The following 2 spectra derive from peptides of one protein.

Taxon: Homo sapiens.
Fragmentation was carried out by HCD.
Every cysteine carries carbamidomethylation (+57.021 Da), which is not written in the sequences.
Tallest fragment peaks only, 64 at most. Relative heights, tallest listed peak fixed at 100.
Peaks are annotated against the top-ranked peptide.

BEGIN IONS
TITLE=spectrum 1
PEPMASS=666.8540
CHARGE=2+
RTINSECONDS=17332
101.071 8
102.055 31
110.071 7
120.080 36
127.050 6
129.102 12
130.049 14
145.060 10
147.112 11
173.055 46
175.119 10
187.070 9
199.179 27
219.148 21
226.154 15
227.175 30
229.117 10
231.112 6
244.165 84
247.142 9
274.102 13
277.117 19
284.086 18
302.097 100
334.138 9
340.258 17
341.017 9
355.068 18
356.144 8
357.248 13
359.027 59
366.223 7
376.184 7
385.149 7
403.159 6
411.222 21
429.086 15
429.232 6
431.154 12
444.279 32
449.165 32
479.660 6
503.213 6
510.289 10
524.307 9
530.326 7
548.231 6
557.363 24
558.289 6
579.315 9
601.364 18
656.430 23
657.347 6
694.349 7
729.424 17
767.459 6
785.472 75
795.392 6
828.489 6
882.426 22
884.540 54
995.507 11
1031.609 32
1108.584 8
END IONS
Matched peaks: {"y1 +K": 147.112, "y2 +P": 244.165, "y3 +L": 357.248, "y4 +S": 444.279, "y5 +I": 557.363, "y6 +V": 656.430, "y7 +E": 785.472, "y8 +V": 884.540, "y9 +F": 1031.609, "b2 +DG": 173.055, "b3 +E": 302.097, "b4 +F": 449.165, "b5 +V": 548.231, "y1-H2O": 129.102, "y2-H2O": 226.154, "y7-H2O": 767.459, "b3-H2O": 284.086, "b4-H2O": 431.154, "a2": 145.060, "a3": 274.102, "int. GE": 187.070, "int. FV-CO": 219.148, "int. VE": 229.117, "int. FV": 247.142, "int. EF": 277.117, "int. GEF": 334.138, "int. EFV": 376.184, "int. EVIS": 429.232, "immonium E": 102.055, "immonium F": 120.080}
Putative peptide: DGEFVEVISLPK (prob. 99%)

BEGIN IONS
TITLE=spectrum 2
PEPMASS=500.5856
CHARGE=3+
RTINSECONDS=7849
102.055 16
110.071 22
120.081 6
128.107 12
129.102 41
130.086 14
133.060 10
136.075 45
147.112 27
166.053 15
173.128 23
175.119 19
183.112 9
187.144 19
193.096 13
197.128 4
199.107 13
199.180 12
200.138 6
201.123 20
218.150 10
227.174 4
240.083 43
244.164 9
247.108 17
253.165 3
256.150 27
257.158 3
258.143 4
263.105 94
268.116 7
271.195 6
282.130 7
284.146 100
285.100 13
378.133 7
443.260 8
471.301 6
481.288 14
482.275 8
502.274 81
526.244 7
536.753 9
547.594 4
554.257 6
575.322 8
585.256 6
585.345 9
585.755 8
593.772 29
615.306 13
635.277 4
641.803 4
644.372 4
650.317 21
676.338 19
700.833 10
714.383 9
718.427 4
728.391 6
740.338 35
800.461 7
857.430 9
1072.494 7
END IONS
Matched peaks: {"y1 +K": 147.112, "y2 +P": 244.164, "y4 +AR": 471.301, "y5 +N": 585.345, "y6 +E": 714.383, "y10": 1072.494, "y10++": 536.753, "y11++ +N": 593.772, "y12++ +I": 650.317, "y13++ +T": 700.833, "b2 +VT": 201.123, "y1-H2O": 129.102, "y1-NH3": 130.086, "y11-NH3++": 585.256, "y12-NH3++": 641.803, "b2-H2O": 183.112, "a2": 173.128, "immonium E": 102.055, "y11-NH3++ 13C": 585.755}
Putative peptide: VTINGDDAENARPK (prob. 99%)

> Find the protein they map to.
ADP-sugar pyrophosphatase (NUDT5, Q9UKK9).

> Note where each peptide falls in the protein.
VTINGDDAENARPK (146-159), DGEFVEVISLPK (164-175).

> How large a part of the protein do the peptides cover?
26 of its 219 residues (12%).